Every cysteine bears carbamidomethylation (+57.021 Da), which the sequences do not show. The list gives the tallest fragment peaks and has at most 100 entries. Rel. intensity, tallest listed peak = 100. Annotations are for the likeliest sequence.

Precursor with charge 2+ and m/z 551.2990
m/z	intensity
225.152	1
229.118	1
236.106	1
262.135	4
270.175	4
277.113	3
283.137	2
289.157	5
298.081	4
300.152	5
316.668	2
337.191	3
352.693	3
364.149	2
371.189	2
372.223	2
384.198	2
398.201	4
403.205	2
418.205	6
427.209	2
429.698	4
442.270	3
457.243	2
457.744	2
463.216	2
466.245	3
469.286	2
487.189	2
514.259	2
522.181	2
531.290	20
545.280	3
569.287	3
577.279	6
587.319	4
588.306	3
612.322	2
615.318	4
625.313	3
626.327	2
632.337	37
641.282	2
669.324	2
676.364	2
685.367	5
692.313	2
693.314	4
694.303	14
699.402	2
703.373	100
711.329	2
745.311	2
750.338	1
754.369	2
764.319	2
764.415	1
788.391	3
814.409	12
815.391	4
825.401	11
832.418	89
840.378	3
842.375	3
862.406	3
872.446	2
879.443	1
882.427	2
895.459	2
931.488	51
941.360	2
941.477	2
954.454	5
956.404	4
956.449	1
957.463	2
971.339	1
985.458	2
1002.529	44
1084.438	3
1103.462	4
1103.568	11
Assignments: int VE (229.118); y(2) (289.157); y(5)++ (316.668); y(3) (418.205); y(8)-H2O++ (457.243); y(8)-H2O++ isotope (457.744); y(8)++ (466.245); y(4)-NH3 (514.259); y(4) (531.290); y(5)-NH3 (615.318); y(5) (632.337); y(6)-H2O (685.367); y(6) (703.373); y(7)-H2O (814.409); y(7)-NH3 (815.391); y(7) (832.418); y(8) (931.488); y(9) (1002.529)
Suggested sequence: VAVEATLENR
Confidence: 0.99
Modifications: none
Formula: C46H80N14O17
Calculated monoisotopic mass: 1100.5826 Da
Intensity explained: 67%
Bond coverage: 8 of 9
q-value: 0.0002
Species: Homo sapiens
Precursor neutral mass: 1100.583 Da
Residues the ladder does not order: N9-R10

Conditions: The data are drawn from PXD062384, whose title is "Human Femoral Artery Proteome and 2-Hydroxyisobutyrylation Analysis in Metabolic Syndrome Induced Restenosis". The sample derives from Homo sapiens. The study examines how metabolic syndrome relates to restenosis after stenting in peripheral arterial disease, profiling the proteome and lysine 2-hydroxyisobutyrylation (Khib) in human femoral artery tissue. Whole-proteome and Khib-modified peptide analyses were performed on restenotic vessels from patients with and without metabolic syndrome. Cleavage enzyme: trypsin. Analysis was carried out on timsTOF Pro. Note that fragments of known charge are reported as if singly charged.